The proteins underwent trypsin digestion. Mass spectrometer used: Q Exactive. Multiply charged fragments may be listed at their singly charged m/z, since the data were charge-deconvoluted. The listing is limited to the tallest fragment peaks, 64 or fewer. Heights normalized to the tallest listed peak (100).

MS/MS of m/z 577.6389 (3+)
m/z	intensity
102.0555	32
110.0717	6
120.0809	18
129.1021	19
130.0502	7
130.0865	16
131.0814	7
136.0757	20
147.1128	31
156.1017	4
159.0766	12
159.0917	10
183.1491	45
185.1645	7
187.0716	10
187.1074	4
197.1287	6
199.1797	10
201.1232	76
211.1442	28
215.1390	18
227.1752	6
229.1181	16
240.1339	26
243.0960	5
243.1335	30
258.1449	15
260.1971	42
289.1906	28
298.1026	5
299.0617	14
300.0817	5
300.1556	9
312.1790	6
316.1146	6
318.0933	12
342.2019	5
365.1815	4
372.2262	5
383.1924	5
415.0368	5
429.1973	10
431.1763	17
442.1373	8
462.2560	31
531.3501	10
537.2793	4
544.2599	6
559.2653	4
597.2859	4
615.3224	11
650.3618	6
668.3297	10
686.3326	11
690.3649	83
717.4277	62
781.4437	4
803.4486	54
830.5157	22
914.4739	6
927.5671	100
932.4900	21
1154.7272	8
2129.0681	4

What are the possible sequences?
ASVLEGELEIIDSDIK
Confidence: 99%

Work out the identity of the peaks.
imm. E at 102.0555; y1-H2O at 129.1021; y1-NH3 at 130.0865; a2 at 131.0814; y1 at 147.1128; b2 at 159.0766; b3-H2O at 240.1339; b3 at 258.1449; y2 at 260.1971; internal EGE-H2O at 298.1026; internal DSD-H2O at 300.0817; internal LEG at 300.1556; internal EGE at 316.1146; internal DSD at 318.0933; internal VLE at 342.2019; internal LEGE at 429.1973; internal IDSD at 431.1763; y4 at 462.2560; b7-H2O at 668.3297; b7 at 686.3326; y6 at 690.3649; y7 at 803.4486; y8 at 932.4900

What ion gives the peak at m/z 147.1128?
m/z 147.1128 is due to y1, that is, the last residue (K), charge 1+.

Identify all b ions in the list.
b2, b3 and b7.

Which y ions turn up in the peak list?
y1, y2, y4, y6, y7 and y8.